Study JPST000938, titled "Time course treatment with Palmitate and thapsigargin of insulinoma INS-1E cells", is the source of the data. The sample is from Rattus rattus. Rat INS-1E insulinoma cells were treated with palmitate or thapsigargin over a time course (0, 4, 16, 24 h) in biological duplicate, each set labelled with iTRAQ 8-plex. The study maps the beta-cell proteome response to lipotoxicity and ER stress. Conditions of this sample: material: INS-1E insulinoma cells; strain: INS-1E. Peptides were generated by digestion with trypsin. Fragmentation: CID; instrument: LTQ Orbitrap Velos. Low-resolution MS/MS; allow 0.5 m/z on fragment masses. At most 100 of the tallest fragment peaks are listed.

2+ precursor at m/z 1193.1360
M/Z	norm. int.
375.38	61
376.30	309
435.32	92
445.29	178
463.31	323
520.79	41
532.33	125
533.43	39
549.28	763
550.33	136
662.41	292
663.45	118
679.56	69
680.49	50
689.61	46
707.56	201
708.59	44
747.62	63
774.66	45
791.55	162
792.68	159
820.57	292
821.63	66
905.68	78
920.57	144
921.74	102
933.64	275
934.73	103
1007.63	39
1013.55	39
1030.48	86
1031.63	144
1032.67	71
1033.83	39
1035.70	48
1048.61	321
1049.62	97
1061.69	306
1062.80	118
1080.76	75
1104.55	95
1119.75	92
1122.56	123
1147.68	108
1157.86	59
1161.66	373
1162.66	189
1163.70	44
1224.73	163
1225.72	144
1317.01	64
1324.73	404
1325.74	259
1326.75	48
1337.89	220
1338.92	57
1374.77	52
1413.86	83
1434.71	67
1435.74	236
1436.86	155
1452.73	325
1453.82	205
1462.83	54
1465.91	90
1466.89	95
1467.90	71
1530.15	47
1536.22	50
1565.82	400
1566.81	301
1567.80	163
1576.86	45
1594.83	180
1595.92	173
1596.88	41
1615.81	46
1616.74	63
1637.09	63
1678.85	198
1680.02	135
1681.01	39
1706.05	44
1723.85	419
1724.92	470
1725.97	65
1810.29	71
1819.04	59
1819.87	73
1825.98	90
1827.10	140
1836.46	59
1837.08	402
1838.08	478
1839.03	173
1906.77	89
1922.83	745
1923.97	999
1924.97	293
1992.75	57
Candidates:
1. (itraq8)-ASPFLLQYIQEEIPNYR [confident, 99%]
Formula: C104[13C]7H169N26[15N]O31; Bond coverage: 13 of 16; Measured neutral mass: 2384.257 Da; Order taken from the database: P14-R17
Fragment ions: y(4) at 549.28; b(13) M+1 at 1838.08; b(12) M+1 at 1724.92; b(12) at 1723.85; y(10) at 1324.73; b(13) at 1837.08; y(12) at 1565.82; y(9) at 1161.66; y(11) at 1452.73; b(2) at 463.31; y(8) at 1048.61; b(1) at 376.30; b(7) at 1061.69; y(12) M+1 at 1566.81; y(5) at 662.41; b(5) at 820.57; b(6) at 933.64; y(10) M+1 at 1325.74; y(11)-NH3 at 1435.74; b(9) at 1337.89; y(11) M+1 at 1453.82; b(4) at 707.56; y(13) at 1678.85; y(9) M+1 at 1162.66; b(11) at 1594.83; b(2)-H2O at 445.29; b(11) M+1 at 1595.92; b(8) at 1224.73; y(6) at 791.55; y(11)-NH3 M+1 at 1436.86; y(8)-NH3 at 1031.63; y(7) at 920.57; b(8) M+1 at 1225.72; y(4) M+1 at 550.33; y(13) M+1 at 1680.02; y(4)-NH3 or a(3) at 532.33; b(7) M+1 at 1062.80; y(5) M+1 at 663.45; b(6) M+1 at 934.73; y(7) M+1 at 921.74; y(8) M+1 at 1049.62; b(10) M+1 at 1466.89; a(2) at 435.32; b(10) at 1465.91; y(14) at 1825.98; y(8)-H2O at 1030.48; a(6) at 905.68; y(8)-NH3 M+1 at 1032.67; a(4) at 679.56; y(11)-H2O at 1434.71; b(5) M+1 at 821.63; b(13)-H2O at 1819.04; b(9) M+1 at 1338.92; b(11)-H2O at 1576.86; b(4) M+1 at 708.59; b(12)-H2O at 1706.05